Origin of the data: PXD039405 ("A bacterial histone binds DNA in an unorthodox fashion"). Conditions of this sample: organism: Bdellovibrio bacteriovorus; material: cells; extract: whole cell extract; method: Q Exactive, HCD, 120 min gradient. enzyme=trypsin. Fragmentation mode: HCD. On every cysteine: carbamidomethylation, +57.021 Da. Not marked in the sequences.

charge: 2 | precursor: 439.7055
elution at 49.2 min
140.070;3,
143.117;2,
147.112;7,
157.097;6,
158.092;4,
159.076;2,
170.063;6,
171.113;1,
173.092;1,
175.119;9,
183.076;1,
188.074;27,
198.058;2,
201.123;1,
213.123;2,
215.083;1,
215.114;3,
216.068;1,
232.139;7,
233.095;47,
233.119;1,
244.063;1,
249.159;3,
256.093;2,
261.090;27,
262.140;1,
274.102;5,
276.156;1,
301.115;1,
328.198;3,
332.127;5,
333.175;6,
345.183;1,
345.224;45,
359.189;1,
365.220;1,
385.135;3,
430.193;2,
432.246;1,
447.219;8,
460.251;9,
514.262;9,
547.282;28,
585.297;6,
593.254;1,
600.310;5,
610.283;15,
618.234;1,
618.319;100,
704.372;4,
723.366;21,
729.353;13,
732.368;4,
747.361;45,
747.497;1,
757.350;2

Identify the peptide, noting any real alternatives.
{"MEASDLGR": "secure"}

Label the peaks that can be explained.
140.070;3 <unknown>,
143.117;2 <int(LG-28)>,
147.112;7 <unknown>,
157.097;6 <unknown>,
158.092;4 <y1-17>,
159.076;2 <int(AS)>,
170.063;6 <unknown>,
171.113;1 <int(LG)>,
173.092;1 <unknown>,
175.119;9 <y1>,
183.076;1 <unknown>,
188.074;27 <unknown>,
198.058;2 <unknown>,
201.123;1 <unknown>,
213.123;2 <unknown>,
215.083;1 <unknown>,
215.114;3 <y2-17>,
216.068;1 <unknown>,
232.139;7 <y2>,
233.095;47 <a2>,
233.119;1 <unknown>,
244.063;1 <unknown>,
249.159;3 <unknown>,
256.093;2 <int(ASD-18)>,
261.090;27 <b2>,
262.140;1 <unknown>,
274.102;5 <int(ASD)>,
276.156;1 <unknown>,
301.115;1 <unknown>,
328.198;3 <y3-17>,
332.127;5 <b3>,
333.175;6 <unknown>,
345.183;1 <unknown>,
345.224;45 <y3>,
359.189;1 <unknown>,
365.220;1 <unknown>,
385.135;3 <unknown>,
430.193;2 <unknown>,
432.246;1 <unknown>,
447.219;8 <unknown>,
460.251;9 <y4>,
514.262;9 <unknown>,
547.282;28 <y5>,
585.297;6 <unknown>,
593.254;1 <unknown>,
600.310;5 <y6-18>,
610.283;15 <unknown>,
618.234;1 <unknown>,
618.319;100 <y6>,
704.372;4 <unknown>,
723.366;21 <unknown>,
729.353;13 <y7-18>,
732.368;4 <unknown>,
747.361;45 <y7>,
747.497;1 <unknown>,
757.350;2 <unknown>

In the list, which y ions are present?
y1, y2, y3, y4, y5, y6 and y7.

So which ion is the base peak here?
m/z 618.319 represents y6, namely the last 6 residues (ASDLGR), charge 1+.